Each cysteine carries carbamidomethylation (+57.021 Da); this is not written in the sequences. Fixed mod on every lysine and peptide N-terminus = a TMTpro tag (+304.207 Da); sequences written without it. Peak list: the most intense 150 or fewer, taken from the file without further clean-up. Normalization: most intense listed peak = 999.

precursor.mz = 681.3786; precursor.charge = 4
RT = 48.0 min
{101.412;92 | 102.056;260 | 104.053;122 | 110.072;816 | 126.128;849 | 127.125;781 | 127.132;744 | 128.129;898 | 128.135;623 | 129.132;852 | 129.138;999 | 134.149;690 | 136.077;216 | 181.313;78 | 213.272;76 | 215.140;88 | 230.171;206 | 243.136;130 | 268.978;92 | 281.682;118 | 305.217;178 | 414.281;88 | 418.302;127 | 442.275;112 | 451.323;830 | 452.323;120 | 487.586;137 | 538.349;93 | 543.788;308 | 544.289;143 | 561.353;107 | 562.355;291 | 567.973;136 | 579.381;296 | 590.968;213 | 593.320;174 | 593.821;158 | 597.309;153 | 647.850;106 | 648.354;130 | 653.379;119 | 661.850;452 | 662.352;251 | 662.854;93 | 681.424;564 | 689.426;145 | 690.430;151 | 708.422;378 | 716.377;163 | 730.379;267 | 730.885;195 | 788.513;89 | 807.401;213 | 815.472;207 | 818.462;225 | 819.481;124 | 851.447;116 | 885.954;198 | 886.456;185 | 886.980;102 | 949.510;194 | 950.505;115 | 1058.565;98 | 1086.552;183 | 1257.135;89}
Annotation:
451.323: y1 +K
579.381: y2 +Q
708.422: y3 +E
418.302: b1 +L
689.426: b4 +AEA
818.462: b5 +E
949.510: b6 +M
1086.552: b7 +H
543.788: b7^2
593.320: b8^2 +V
661.850: b9^2 +H
730.379: b10^2 +H
851.447: b12^2 +LE
567.973: b12^3
562.355: y2-NH3
281.682: y2-NH3^2
885.954: b13-H2O^2
1058.565: a7
215.140: internal-LE-CO
243.136: internal-LE
102.056: imm. E
104.053: imm. M
110.072: imm. H
305.217: whole tag
126.128: reporter
127.125: reporter
127.132: reporter
128.129: reporter
128.135: reporter
129.132: reporter
129.138: reporter
134.149: reporter
452.323: y1 13C
544.289: b7^2 13C
593.821: b8^2 13C
662.352: b9^2 13C
662.854: b9^2 13C2
730.885: b10^2 13C
886.456: b13-H2O^2 13C
950.505: b6 13C
Putative IDs:
1) LAEAEMHVHHLESLLEQK - 99%
Mods: only the fixed ones
Chemical formula: C108[13C]14H198N28[15N]4O35S
Theoretical neutral mass: 2721.4769 Da
Intensity explained: 79%
Cleavages seen: 12 of 17
Species: Mus musculus

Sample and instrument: Organism: Mus musculus. Experimental condition: material: medial prefrontal cortex. Proteins were digested with trypsin. Source instrument: Orbitrap Fusion Lumos.